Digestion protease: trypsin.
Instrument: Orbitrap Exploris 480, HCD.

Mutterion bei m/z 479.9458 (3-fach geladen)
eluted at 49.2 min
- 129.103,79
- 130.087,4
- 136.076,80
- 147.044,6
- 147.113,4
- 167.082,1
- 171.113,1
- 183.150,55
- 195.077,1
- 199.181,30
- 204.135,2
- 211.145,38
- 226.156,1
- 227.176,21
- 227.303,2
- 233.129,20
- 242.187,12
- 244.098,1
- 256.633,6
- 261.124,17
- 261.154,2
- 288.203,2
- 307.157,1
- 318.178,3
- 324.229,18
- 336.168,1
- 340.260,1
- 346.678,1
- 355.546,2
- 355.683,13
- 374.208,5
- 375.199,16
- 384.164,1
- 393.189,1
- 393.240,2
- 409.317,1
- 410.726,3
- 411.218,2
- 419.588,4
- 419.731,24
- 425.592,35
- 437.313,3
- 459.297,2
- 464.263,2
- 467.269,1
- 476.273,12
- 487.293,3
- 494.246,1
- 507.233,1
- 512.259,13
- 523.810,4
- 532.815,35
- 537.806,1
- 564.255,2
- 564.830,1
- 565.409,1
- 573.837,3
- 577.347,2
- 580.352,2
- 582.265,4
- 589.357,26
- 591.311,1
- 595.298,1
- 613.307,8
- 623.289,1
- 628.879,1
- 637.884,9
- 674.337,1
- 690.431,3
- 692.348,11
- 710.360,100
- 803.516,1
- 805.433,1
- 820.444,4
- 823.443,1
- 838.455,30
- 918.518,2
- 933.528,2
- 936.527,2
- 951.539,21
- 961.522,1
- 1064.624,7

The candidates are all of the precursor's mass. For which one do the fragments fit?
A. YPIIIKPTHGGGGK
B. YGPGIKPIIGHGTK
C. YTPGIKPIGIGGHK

Candidate A. b and y ions matched: 22 for A, 2 for B and 3 for C.

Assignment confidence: 99%
Matched peaks: 147.113 (y1+); 204.135 (y2+); 261.154 (y3+); 318.178 (y4+); 375.199 (y5+); 512.259 (y6+); 256.633 (y6++); 613.307 (y7+); 307.157 (y7++); 710.360 (y8+); 355.683 (y8++); 838.455 (y9+); 419.731 (y9++); 951.539 (y10+); 476.273 (y10++); 1064.624 (y11+); 532.815 (y11++); 355.546 (y11+++); 589.357 (y12++); 393.240 (y12+++); 637.884 (y13++); 425.592 (y13+++); 261.124 (b2+); 374.208 (b3+); 487.293 (b4+); 129.103 (y1-H2O+); 130.087 (y1-NH3+); 595.298 (y7-H2O+); 692.348 (y8-H2O+); 346.678 (y8-H2O++); 820.444 (y9-H2O+); 410.726 (y9-H2O++); 411.218 (y9-NH3++); 933.528 (y10-H2O+); 467.269 (y10-H2O++); 580.352 (y12-H2O++); 628.879 (y13-H2O++); 523.810 (b9-NH3++); 233.129 (a2+); 459.297 (a4+); 183.150 (internal PI-CO); 199.181 (internal II-CO); 211.145 (internal PI); 226.156 (internal KP); 227.176 (internal II); 242.187 (internal IK); 324.229 (internal PII); 336.168 (internal PTH); 340.260 (internal III); 393.189 (internal PTHG); 437.313 (internal PIII); 464.263 (internal KPTH); 507.233 (internal PTHGGG); 565.409 (internal PIIIK); 136.076 (Y immonium)